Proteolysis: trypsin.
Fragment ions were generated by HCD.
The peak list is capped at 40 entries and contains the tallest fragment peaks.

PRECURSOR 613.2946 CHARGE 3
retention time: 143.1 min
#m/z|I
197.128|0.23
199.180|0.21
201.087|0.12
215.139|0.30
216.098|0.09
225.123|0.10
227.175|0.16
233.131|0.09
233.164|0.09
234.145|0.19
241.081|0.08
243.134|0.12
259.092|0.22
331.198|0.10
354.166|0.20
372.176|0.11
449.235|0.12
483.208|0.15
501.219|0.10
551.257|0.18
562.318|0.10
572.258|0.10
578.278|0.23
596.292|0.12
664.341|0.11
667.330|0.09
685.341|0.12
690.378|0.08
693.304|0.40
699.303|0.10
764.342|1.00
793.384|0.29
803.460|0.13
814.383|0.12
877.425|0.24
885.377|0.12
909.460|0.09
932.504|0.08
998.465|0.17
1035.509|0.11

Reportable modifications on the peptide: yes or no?
No.

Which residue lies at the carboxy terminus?
Lysine (K).

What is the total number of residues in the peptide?
Residues: 16.

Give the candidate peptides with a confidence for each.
{"EIEELAEFIADENTSK": "very strong, 99%"}

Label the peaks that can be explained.
internal-AE = 201.09, a2 = 215.14, internal-NT = 216.10, y4²⁺ = 225.12, y2 = 234.15, internal-EE-H2O = 241.08, b2 = 243.13, internal-EE = 259.09, b3-H2O = 354.17, b3 = 372.18, y4 = 449.24, b4-H2O = 483.21, b4 = 501.22, y5 = 578.28, b5-H2O = 596.29, b6-H2O = 667.33, b6 = 685.34, y6 = 693.30, y7 = 764.34, b7 = 814.38, y8 = 877.43

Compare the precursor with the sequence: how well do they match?
The expected m/z is 613.2949, making the error -0.5 ppm.